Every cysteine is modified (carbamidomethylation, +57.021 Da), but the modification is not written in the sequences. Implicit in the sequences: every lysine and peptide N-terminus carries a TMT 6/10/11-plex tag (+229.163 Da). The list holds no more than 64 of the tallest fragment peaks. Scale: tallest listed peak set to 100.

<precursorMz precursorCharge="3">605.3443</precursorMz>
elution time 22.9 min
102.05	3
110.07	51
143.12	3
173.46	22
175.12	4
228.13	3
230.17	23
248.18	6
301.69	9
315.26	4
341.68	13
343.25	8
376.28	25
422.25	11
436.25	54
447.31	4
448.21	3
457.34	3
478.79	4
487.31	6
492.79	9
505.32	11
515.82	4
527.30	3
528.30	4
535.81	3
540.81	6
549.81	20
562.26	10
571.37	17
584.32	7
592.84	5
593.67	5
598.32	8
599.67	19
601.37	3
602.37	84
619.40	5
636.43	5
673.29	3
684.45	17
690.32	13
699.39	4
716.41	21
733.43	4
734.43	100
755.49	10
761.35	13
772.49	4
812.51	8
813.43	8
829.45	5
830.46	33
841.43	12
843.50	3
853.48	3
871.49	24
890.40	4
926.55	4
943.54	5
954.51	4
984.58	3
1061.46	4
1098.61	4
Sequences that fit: {"IYLDHLNNPEK": "99%"}
PTMs: only the fixed ones | Calculated monoisotopic mass: 1813.0140 Da | Precursor mass error: -1.6 ppm | Explained intensity: 70% | Bond coverage: 9 of 10 | Source protein: WD repeat-containing protein 19 (WDR19, Q8NEZ3) | Precursor neutral mass: 1813.011 Da | Order taken from the database: Y2-L3
Interpreted peaks:
- 102.05: immonium E
- 110.07: immonium H
- 228.13: internal LN
- 230.17: intact tag
- 301.69: y3^2+
- 315.26: a1
- 343.25: b1
- 376.28: y1
- 436.25: b5^2+
- 487.31: y2-H2O
- 492.79: b6^2+
- 505.32: y2
- 540.81: y7^2+
- 549.81: b7^2+
- 598.32: y8^2+
- 599.67: parent-NH3^3+
- 602.37: y3
- 619.40: b3
- 699.39: y4-NH3
- 716.41: y4
- 734.43: b4
- 813.43: y5-NH3
- 830.46: y5
- 843.50: a5
- 853.48: b5-H2O
- 871.49: b5
- 943.54: y6
- 984.58: b6
- 1098.61: b7
Probable second peptide in the scan: VLELAGNEAQNSGER (3+), giving y1 175.12, y4 448.21, y5 562.26, b3 571.37, b4 684.45, y6 690.32, b5 755.49, y7 761.35, b6 812.51, y8 890.40, b7 926.55, y10 1061.46

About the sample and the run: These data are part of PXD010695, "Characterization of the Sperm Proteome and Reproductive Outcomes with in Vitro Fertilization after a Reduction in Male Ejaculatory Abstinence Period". Derived from Homo sapiens. Sample conditions: material: sperm from semen; clinical group: normal. Protease: trypsin. MS2 spectra: HCD, acquired on Orbitrap Fusion.